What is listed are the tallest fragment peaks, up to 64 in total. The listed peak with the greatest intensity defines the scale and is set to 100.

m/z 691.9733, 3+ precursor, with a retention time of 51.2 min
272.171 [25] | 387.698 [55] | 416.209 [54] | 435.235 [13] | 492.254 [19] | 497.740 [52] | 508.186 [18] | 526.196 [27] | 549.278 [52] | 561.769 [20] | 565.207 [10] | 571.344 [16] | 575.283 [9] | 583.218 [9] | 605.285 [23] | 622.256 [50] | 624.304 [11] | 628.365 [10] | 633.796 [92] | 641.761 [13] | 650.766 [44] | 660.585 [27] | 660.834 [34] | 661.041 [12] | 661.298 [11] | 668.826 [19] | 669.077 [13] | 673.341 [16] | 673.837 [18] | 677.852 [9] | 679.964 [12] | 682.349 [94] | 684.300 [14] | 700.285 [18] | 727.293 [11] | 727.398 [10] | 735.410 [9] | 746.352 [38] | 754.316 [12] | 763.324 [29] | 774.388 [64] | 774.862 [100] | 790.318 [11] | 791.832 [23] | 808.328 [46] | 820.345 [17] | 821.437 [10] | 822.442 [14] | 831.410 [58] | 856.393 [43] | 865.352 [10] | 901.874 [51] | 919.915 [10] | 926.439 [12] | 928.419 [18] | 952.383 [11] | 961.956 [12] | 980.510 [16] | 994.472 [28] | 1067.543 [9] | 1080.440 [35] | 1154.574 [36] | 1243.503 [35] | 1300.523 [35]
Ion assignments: [(272.171, "y2"), (387.698, "y7^2+"), (416.209, "y8^2+"), (435.235, "y3"), (492.254, "y4"), (497.740, "y9^2+"), (508.186, "b5-H2O"), (526.196, "b5"), (549.278, "y5"), (561.769, "y10^2+"), (565.207, "b6-H2O"), (583.218, "b6"), (605.285, "y11^2+"), (633.796, "y12^2+"), (746.352, "y14^2+"), (774.388, "y7"), (774.862, "y15^2+"), (790.318, "b8-H2O"), (808.328, "b8"), (831.410, "y8"), (856.393, "y16^2+"), (865.352, "b9"), (919.915, "y18-NH3^2+"), (928.419, "y18^2+"), (952.383, "b10"), (994.472, "y9"), (1080.440, "b11"), (1243.503, "b12"), (1300.523, "b13")]
Possible sequences:
  SMGSYGPQGSQYGPQGGYPR [0.99]
Molecular formula: C89H128N26O30S | Mass error: -1.4 ppm | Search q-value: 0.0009 | Protein's organism: Mus musculus | Neutral mass: 2072.898 Da | Residues the ladder does not order: S1-M2, G3-S4, P7-Q8, P14-Q15, P19-R20

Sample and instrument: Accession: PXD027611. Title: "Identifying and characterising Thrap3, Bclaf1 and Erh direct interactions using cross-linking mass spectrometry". Species: Mus musculus. Proteins were digested with trypsin. Fragmentation: CID; instrument: Orbitrap Fusion Lumos.